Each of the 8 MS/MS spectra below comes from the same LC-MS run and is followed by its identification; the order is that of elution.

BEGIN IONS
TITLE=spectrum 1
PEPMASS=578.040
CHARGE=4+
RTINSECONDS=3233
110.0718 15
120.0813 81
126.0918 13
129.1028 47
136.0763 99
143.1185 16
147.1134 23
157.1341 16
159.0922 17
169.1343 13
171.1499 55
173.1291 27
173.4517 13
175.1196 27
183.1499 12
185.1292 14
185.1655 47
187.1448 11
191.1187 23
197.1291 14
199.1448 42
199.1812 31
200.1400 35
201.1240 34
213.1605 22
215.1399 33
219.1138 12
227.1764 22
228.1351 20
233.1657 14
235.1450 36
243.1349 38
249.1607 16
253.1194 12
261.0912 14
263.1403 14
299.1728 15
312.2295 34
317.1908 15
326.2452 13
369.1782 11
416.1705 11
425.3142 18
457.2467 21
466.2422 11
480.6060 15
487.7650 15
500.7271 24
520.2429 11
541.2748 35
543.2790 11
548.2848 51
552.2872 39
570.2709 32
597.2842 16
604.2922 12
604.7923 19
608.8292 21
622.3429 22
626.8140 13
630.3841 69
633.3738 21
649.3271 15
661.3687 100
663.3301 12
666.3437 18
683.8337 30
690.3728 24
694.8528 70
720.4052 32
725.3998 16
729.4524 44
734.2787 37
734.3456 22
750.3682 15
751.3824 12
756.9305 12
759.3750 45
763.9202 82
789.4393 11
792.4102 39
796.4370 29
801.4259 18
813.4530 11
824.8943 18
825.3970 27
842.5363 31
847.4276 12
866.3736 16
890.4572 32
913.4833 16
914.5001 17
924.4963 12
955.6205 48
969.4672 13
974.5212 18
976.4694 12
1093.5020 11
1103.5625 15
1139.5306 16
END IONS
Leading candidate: IRDYIMEGDIENAVNLC(cam)KR 0.99
Annotated peaks: y1 (175.1196), y5 (690.3728), y6 (789.4393), y8 (974.5212), y8++ (487.7650), y9 (1103.5625), y9++ (552.2872), y10++ (608.8292), y11++ (666.3437), y12++ (694.8528), y13++ (759.3750), y14++ (824.8943), b4 (548.2848), b5 (661.3687), b6 (792.4102), b9 (1093.5020), y9-H2O++ (543.2790), y13-H2O++ (750.3682), a5 (633.3738), imm. Y (136.0763), y14++ isotope (825.3970)
Likely interfering peptide: KYIDEC(cam)GAANFFGIK, charge 3, m/z 578.28; its peaks: y1 (147.1134), y6 (725.3998), y7 (796.4370), b7 (866.3736), y9 (924.4963)

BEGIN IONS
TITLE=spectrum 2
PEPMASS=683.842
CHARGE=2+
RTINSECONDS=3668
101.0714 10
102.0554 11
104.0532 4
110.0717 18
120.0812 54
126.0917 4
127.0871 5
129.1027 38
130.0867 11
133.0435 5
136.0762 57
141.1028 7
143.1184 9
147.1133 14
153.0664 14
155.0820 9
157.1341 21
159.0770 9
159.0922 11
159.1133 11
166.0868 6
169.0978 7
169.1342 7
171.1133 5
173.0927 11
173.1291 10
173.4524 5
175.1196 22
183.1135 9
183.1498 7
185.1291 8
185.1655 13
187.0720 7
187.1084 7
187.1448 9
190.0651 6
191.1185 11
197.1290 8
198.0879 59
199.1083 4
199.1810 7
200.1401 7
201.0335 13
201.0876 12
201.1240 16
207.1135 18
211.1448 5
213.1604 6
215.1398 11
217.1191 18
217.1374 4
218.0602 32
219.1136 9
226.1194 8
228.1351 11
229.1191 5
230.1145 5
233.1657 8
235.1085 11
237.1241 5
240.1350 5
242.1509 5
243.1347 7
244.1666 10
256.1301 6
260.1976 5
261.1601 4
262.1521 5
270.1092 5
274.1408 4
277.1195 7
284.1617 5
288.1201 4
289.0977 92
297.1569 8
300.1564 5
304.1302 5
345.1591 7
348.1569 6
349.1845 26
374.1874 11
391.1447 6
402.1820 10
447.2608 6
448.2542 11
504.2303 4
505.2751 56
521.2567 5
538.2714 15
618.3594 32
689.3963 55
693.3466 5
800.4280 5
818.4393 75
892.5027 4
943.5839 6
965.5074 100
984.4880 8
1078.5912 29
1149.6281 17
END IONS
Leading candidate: GC(cam)ALFEALGVSSR 0.99
Annotated peaks: y1 (175.1196), y2 (262.1521), y3 (349.1845), y4 (448.2542), y5 (505.2751), y6 (618.3594), y7 (689.3963), y8 (818.4393), y9 (965.5074), y10 (1078.5912), y11 (1149.6281), b2 (218.0602), b3 (289.0977), b4 (402.1820), y8-H2O (800.4280), a2 (190.0651), a4 (374.1874), internal LG-CO (143.1184), internal AL-CO (157.1341), internal VS-CO (159.1133), internal VS-H2O (169.0978), internal LG (171.1133), internal EA-CO (173.0927), internal AL (185.1291), internal VS (187.1084), internal EA (201.0876), internal LF-CO (233.1657), internal ALG (242.1509), internal VSS-H2O (256.1301), internal LF (261.1601), internal VSS (274.1408), internal FE (277.1195), internal C(cam)AL (345.1591), internal FEA (348.1569), imm. E (102.0554), imm. F (120.0812), imm. C(cam) (133.0435)

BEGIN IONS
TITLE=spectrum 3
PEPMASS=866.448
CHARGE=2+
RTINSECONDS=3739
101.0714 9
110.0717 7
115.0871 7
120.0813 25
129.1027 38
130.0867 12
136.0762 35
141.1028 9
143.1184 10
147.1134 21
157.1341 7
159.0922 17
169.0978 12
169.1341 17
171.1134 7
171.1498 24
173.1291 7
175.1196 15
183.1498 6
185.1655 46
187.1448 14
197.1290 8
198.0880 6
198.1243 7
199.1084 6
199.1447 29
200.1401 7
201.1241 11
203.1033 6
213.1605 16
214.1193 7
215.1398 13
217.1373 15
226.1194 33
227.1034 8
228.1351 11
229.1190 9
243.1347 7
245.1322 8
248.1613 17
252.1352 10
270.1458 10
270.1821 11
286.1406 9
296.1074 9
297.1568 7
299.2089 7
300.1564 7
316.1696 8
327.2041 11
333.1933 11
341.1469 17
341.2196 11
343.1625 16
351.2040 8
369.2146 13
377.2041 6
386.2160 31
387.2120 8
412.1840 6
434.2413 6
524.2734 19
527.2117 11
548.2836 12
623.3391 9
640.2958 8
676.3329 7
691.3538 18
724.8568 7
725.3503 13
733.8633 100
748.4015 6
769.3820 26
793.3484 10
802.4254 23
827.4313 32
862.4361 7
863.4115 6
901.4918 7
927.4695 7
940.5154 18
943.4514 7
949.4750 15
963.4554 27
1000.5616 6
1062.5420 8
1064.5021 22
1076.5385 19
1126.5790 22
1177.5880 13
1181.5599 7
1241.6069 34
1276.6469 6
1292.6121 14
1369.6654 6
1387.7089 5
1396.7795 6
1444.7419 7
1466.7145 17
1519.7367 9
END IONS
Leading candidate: LVGGLDLDSNSINTWK 0.99
Annotated peaks: y1 (147.1134), y2 (333.1933), y3 (434.2413), y4 (548.2836), y6 (748.4015), y7 (862.4361), y8 (949.4750), y9 (1064.5021), y10 (1177.5880), y11 (1292.6121), y14 (1519.7367), b2 (213.1605), b3 (270.1821), b4 (327.2041), y1-H2O (129.1027), y1-NH3 (130.0867), y2-NH3 (316.1696), a2 (185.1655), a4 (299.2089), imm. W (159.0922)
Likely interfering peptide: DGIPATVIGIEYDPNR, charge 2, m/z 865.44; its peaks: y1 (175.1196), b3 (286.1406), y3 (386.2160), y6 (793.3484), y8 (963.4554), y9 (1076.5385), y13 (1444.7419)

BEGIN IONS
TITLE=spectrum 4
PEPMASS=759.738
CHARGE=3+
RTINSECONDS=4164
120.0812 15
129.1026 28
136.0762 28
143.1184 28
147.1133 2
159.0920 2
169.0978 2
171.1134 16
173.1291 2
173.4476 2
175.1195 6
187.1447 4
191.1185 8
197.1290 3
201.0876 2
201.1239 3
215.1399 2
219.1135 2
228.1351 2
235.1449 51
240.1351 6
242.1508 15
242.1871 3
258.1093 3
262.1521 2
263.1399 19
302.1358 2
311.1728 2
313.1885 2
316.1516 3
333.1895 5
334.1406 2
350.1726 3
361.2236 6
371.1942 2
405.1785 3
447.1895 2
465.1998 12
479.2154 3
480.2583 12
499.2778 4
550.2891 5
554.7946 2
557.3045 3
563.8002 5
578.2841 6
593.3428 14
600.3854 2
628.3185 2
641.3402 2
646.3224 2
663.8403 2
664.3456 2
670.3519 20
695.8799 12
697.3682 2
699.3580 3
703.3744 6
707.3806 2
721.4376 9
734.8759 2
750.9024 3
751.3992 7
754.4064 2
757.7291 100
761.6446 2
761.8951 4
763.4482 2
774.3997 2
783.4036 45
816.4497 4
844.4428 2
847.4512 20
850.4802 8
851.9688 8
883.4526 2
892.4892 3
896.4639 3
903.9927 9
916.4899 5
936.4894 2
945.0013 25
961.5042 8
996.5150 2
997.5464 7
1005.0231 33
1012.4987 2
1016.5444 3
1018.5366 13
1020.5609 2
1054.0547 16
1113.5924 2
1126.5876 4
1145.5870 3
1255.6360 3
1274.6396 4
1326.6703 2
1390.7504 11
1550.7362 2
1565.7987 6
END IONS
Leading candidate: AVAFGEALQPSWKEYAIQIR 0.99
Annotated peaks: y1 (175.1195), y5 (600.3854), y6 (763.4482), y7 (892.4892), y11 (1390.7504), y11++ (695.8799), y13++ (816.4497), y14++ (851.9688), y15++ (916.4899), y16++ (945.0013), y17++ (1018.5366), y18++ (1054.0547), b2 (171.1134), b3 (242.1508), b7 (646.3224), y12-H2O++ (750.9024), y12-NH3++ (751.3992), y16-NH3++ (936.4894), a2 (143.1184), internal GEA (258.1093), internal ALQ (313.1885), internal FGE (334.1406), internal GEAL (371.1942), internal AFGE (405.1785), imm. F (120.0812), imm. Y (136.0762), imm. W (159.0920)

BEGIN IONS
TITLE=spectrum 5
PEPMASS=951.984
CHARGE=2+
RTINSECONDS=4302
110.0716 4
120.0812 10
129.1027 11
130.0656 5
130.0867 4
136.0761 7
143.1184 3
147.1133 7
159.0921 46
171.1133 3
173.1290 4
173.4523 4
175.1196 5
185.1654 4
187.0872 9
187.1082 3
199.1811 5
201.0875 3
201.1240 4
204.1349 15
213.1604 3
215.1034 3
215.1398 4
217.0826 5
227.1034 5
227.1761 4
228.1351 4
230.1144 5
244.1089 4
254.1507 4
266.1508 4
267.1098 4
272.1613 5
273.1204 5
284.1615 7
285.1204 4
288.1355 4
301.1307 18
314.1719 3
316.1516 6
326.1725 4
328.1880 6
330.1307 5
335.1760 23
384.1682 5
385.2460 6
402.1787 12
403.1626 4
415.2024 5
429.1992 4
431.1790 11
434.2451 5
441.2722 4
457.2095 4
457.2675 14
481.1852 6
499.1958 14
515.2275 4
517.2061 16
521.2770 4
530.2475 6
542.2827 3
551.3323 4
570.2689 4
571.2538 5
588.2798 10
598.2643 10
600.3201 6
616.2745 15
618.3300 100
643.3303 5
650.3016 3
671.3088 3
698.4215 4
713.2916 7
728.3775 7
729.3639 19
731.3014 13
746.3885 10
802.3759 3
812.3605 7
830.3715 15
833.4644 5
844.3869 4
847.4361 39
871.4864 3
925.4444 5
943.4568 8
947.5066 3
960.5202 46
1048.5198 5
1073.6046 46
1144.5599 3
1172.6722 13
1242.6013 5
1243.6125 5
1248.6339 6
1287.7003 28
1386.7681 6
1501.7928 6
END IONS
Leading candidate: GGWTDVDVIITQPSVMGK 0.99
Annotated peaks: y1 (147.1133), y2 (204.1349), y3 (335.1760), y4 (434.2451), y5 (521.2770), y6 (618.3300), y7 (746.3885), y8 (847.4361), y9 (960.5202), y10 (1073.6046), y11 (1172.6722), y12 (1287.7003), y13 (1386.7681), y14 (1501.7928), b3 (301.1307), b4 (402.1787), b5 (517.2061), b6 (616.2745), b7 (731.3014), b8 (830.3715), b9 (943.4568), y1-H2O (129.1027), y1-NH3 (130.0867), y2-NH3 (187.1082), y6-H2O (600.3201), y7-H2O (728.3775), y7-NH3 (729.3639), b4-H2O (384.1682), b5-H2O (499.1958), b6-H2O (598.2643), b7-H2O (713.2916), b8-H2O (812.3605), b9-H2O (925.4444), a6 (588.2798), a8 (802.3759), internal VI-CO (185.1654), internal II-CO (199.1811), internal VI (213.1604), internal DV (215.1034), internal IT (215.1398), internal TD (217.0826), internal II (227.1761), internal TQ (230.1144), internal GW (244.1089), internal PSV-H2O (266.1508), internal PSV (284.1615), internal WT (288.1355), internal VDV (314.1719), internal TDV (316.1516), internal DVI (328.1880), internal DVD (330.1307), internal WTD (403.1626), internal PSVM (415.2024), internal DVDV (429.1992), internal TDVD (431.1790), internal DVII (441.2722), imm. W (159.0921)

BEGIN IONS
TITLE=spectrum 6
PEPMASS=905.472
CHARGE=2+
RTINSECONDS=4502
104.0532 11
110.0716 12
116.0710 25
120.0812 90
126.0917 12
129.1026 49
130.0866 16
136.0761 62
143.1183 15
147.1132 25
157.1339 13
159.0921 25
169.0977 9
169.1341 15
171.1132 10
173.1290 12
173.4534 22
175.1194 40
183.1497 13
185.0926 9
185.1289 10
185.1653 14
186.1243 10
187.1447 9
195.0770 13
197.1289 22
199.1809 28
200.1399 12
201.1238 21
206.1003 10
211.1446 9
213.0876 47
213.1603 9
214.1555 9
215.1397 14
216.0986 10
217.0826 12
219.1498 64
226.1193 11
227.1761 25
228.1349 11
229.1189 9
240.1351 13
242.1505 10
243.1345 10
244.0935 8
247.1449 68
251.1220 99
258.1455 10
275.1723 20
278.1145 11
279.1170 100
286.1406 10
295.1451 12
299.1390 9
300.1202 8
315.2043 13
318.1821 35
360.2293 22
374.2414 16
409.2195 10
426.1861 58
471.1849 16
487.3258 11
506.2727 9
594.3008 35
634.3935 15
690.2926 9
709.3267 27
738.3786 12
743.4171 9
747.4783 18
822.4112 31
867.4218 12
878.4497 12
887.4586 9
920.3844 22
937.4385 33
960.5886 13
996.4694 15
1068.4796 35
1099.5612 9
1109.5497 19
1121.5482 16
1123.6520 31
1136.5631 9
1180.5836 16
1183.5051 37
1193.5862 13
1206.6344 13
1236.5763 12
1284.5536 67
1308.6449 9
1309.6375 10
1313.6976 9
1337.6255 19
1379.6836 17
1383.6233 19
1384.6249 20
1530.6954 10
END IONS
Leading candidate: VFAIAQALEEGYTIER 0.99
Annotated peaks: y1 (175.1194), y6 (738.3786), y7 (867.4218), y8 (996.4694), y9 (1109.5497), y10 (1180.5836), y11 (1308.6449), y12 (1379.6836), b2 (247.1449), b3 (318.1821), a2 (219.1498), imm. F (120.0812), imm. Y (136.0761), y11 isotope (1309.6375)

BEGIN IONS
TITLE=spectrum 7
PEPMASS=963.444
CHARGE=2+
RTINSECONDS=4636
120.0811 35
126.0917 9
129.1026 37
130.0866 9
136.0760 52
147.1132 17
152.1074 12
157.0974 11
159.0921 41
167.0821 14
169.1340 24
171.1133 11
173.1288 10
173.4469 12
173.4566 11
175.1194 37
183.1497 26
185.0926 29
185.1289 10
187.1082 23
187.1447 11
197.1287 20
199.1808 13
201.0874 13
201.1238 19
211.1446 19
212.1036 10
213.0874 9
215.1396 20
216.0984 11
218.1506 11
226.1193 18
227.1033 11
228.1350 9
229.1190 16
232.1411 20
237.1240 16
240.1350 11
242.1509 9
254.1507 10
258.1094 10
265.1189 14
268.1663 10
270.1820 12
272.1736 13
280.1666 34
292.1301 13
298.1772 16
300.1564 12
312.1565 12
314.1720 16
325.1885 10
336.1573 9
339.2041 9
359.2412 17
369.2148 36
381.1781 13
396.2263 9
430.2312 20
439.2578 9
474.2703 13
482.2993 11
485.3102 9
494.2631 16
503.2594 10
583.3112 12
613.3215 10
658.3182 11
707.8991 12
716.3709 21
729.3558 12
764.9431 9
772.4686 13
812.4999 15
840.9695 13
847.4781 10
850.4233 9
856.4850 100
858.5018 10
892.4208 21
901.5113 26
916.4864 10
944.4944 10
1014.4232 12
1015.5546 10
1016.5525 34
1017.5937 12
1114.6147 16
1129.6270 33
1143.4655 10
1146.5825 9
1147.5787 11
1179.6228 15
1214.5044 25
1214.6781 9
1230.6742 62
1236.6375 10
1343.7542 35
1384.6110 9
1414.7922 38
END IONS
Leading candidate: EALVEAVAETSEEFMDR 0.90
Annotated peaks: y1 (175.1194), y8 (1014.4232), y9 (1143.4655), y10 (1214.5044), y12 (1384.6110), b2 (201.0874), b3 (314.1720), b6 (613.3215), imm. F (120.0811)

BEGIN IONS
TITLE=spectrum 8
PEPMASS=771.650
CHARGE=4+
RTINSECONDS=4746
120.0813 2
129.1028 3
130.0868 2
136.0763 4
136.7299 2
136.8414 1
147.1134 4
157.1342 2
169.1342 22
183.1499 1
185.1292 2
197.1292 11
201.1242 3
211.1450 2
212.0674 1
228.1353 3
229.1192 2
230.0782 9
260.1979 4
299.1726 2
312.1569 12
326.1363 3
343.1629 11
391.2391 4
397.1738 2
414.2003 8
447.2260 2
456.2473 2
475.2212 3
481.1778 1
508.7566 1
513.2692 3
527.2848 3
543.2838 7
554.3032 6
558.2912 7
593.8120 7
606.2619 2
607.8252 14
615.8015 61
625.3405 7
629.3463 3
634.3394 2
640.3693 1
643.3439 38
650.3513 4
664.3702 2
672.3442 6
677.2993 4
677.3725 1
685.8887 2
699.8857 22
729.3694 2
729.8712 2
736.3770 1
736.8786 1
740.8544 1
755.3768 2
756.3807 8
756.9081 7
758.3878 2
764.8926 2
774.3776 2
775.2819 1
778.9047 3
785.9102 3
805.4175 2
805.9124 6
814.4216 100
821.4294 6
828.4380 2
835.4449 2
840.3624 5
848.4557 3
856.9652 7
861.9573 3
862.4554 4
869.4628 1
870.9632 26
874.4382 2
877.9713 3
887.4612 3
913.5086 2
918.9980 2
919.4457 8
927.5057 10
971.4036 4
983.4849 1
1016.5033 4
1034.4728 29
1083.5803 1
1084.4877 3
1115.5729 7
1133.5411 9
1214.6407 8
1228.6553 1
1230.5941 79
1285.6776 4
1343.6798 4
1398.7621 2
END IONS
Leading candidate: ASTKRDDIEVVAINDLLPVDYMAYMLK 0.99
Annotated peaks: y1 (147.1134), y2 (260.1979), y3 (391.2391), y4 (554.3032), y5 (625.3405), y6 (756.3807), y7 (919.4457), y8 (1034.4728), y9 (1133.5411), y10 (1230.5941), y10++ (615.8015), y11 (1343.6798), y11++ (672.3442), b7 (774.3776), b8 (887.4612), b9 (1016.5033), b9++ (508.7566), b10 (1115.5729), b10++ (558.2912), b11 (1214.6407), b11++ (607.8252), b12 (1285.6776), b12++ (643.3439), b13 (1398.7621), b13++ (699.8857), b14++ (756.9081), b15++ (814.4216), b15+++ (543.2838), b16++ (870.9632), b17++ (927.5057), y1-H2O (129.1028), y1-NH3 (130.0868), b12-H2O++ (634.3394), b15-H2O++ (805.4175), b15-NH3++ (805.9124), b16-H2O++ (861.9573), b16-NH3++ (862.4554), b17-NH3++ (918.9980), internal AI-CO (157.1342), internal PV-CO (169.1342), internal LP-CO (183.1499), internal AI (185.1292), internal PV (197.1292), internal DI-CO (201.1242), internal LP (211.1450), internal IN (228.1353), internal DI (229.1192), internal ND (230.0782), internal AIN (299.1726), internal PVD (312.1569), internal IND (343.1629), internal AIND (414.2003), internal INDL (456.2473), internal PVDY (475.2212), internal DYMA (481.1778), internal PVDYM (606.2619), internal PVDYMA (677.2993), imm. Y (136.0763)

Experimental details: Conditions of this sample: organism: mouse cecal microbiota; treatment: 100% U-13C glucose labelling; medium: deoxygenated M9 medium with 0.3 g/L sodium thioglycolate; setting: anaerobic incubation. Enzyme: trypsin. Note that the data were acquired on Orbitrap Fusion Lumos with HCD fragmentation.